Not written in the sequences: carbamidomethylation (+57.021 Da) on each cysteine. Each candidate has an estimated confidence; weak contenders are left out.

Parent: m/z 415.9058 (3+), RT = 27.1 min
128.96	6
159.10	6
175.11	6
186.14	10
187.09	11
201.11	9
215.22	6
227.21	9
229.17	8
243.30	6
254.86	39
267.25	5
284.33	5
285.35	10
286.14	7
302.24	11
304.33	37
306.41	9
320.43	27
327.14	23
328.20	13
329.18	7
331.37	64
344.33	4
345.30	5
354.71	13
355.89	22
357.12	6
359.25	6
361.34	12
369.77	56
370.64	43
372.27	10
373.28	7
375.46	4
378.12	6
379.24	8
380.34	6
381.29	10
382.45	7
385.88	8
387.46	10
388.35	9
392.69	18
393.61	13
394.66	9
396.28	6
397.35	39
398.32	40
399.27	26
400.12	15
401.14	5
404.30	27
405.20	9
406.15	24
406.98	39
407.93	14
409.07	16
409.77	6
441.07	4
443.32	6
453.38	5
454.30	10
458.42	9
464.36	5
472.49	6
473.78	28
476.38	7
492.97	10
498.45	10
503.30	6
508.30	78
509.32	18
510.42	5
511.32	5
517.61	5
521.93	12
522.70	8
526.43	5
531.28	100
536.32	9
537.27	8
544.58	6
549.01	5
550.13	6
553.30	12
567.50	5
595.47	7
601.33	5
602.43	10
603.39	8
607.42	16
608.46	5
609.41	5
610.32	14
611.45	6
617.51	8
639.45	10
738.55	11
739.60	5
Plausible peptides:
1. GKPLGWVFVDK, almost certain
Mods: none; Elemental formula: C61H92N14O14; Mass error: +3.1 ppm; Intensity explained: 35%; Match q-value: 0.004
Ion assignments: 508.30 y4, 254.86 y4²⁺, 607.42 y5, 304.33 y5²⁺, 397.35 y6²⁺, 531.28 y9²⁺, 186.14 b2, 396.28 b4, 453.38 b5, 227.21 b5²⁺, 639.45 b6, 320.43 b6²⁺, 738.55 b7, 369.77 b7²⁺, 492.97 b9²⁺, 379.24 b4-NH3, 159.10 imm W, 509.32 y4 13C, 608.46 y5 13C, 739.60 b7 13C

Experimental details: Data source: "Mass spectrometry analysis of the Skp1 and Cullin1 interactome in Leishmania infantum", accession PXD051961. Source organism: Leishmania infantum. Affinity purification–mass spectrometry was used to define the interactomes of the Cullin-1-RING ligase components SKP1 and CUL1 in Leishmania infantum promastigotes. Lines expressing endogenously tagged 3xmyc-mCherry::SKP1 or 3xmyc-mCherry::CUL1 (three replicates each) were immunoprecipitated with anti-myc beads and compared to the untagged parental Cas9 T7 line (two replicates) as a negative control. Sample details: material: promastigote cells; genotype: 3xmyc-mCherry::CUL1 tagged; treatment: anti-myc pull-down, bait CUL1; extract: anti-myc immunoprecipitate, on-bead tryptic digest. Digested with trypsin. Data were collected with CID fragmentation on LTQ Orbitrap Velos. Fragments were measured at unit resolution, so match them within 0.5 m/z.